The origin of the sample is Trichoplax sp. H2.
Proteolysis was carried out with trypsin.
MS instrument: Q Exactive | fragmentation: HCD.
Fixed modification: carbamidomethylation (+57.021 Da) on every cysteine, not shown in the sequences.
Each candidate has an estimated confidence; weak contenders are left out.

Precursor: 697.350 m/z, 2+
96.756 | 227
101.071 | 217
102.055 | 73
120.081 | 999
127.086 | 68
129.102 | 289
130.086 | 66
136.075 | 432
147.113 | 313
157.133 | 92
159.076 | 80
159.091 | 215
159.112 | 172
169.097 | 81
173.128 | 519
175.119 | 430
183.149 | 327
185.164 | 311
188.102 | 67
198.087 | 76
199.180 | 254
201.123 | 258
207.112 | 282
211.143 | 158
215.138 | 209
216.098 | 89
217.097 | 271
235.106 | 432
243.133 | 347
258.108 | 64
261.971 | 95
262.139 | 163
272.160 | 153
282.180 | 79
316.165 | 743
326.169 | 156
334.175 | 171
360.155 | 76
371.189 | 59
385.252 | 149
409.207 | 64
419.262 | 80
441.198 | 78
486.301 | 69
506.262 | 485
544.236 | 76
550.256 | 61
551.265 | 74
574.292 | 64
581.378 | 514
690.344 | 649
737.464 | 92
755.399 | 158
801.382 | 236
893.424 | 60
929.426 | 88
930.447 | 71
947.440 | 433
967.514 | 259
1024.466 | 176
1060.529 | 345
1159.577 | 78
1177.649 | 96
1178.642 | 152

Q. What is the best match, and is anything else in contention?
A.
#1 FSVIEQPSPFDK - highly likely, 90%

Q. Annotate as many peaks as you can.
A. 147.113 is y1; 262.139 is y2; 409.207 is y3; 506.262 is y4; 690.344 is y6; 947.440 is y8; 1060.529 is y9; 235.106 is b2; 334.175 is b3; 129.102 is y1-18; 130.086 is y1-17; 801.382 is y7-17; 929.426 is y8-18; 217.097 is b2-18; 316.165 is b3-18; 207.112 is a2; 215.138 is int(IE-28); 243.133 is int(IE); 258.108 is int(EQ); 360.155 is int(PFD); 371.189 is int(IEQ); 544.236 is int(PSPFD); 101.071 is immonium Q; 102.055 is immonium E; 120.081 is immonium F
Probable second peptide in the scan: QSPIDDGVPVPIR [z=2] - 175.119 is y1; 216.098 is b2; 385.252 is y3; 581.378 is y5; 737.464 is y7; 967.514 is y9; 1177.649 is y11